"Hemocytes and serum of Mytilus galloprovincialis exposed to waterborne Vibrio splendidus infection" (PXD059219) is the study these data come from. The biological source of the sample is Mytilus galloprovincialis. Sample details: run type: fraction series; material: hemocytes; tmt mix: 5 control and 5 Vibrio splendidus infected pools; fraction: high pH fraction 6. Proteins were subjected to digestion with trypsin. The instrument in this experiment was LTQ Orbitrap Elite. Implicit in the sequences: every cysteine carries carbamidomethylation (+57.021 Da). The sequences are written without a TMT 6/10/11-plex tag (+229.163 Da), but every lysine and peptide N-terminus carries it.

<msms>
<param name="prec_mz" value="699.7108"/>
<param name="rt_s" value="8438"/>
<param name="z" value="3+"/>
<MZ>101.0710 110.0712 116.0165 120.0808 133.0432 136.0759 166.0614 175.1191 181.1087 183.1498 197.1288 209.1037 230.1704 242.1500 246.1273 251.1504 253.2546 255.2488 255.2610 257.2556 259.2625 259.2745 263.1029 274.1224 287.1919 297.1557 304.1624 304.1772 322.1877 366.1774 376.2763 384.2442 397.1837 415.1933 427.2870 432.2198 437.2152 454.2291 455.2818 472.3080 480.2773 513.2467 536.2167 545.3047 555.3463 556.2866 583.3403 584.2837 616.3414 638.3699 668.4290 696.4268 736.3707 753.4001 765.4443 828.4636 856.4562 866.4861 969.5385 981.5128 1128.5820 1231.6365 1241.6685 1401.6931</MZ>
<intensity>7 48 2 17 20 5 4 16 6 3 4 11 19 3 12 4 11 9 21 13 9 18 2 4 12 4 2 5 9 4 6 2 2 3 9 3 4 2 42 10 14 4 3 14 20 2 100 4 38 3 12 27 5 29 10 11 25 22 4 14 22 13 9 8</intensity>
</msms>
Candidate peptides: {"GPAQICIFDIHALQER": "very high"}
Modifications: only the fixed ones
Calculated mass: 2096.1040 Da
Precursor mass error: +3.1 ppm
Explained intensity: 80%
Cleavages seen: 15 of 15
Peak labels: [(101.0710, "immonium Q"), (110.0712, "immonium H"), (120.0808, "immonium F"), (133.0432, "immonium C(cam)"), (175.1191, "y1+"), (181.1087, "HA-CO internal"), (209.1037, "HA internal"), (230.1704, "cleaved tag"), (242.1500, "QI internal"), (246.1273, "IC-CO internal"), (251.1504, "IH internal"), (263.1029, "FD internal"), (274.1224, "IC internal"), (287.1919, "b1+"), (297.1557, "PAQ internal"), (304.1624, "y2+"), (322.1877, "IHA internal"), (366.1774, "DIH internal"), (384.2442, "b2+"), (415.1933, "y3-NH3+"), (427.2870, "a3+"), (432.2198, "y3+"), (437.2152, "DIHA internal"), (455.2818, "b3+"), (513.2467, "FDIH internal"), (536.2167, "CIFD internal"), (545.3047, "y4+"), (555.3463, "a4+"), (556.2866, "y9-NH3++"), (583.3403, "b4+"), (616.3414, "y5+"), (668.4290, "a5+"), (696.4268, "b5+"), (736.3707, "y6-NH3+"), (753.4001, "y6+"), (828.4636, "a6+"), (856.4562, "b6+"), (866.4861, "y7+"), (969.5385, "b7+"), (981.5128, "y8+"), (1128.5820, "y9+"), (1231.6365, "b9+"), (1241.6685, "y10+"), (1401.6931, "y11+")]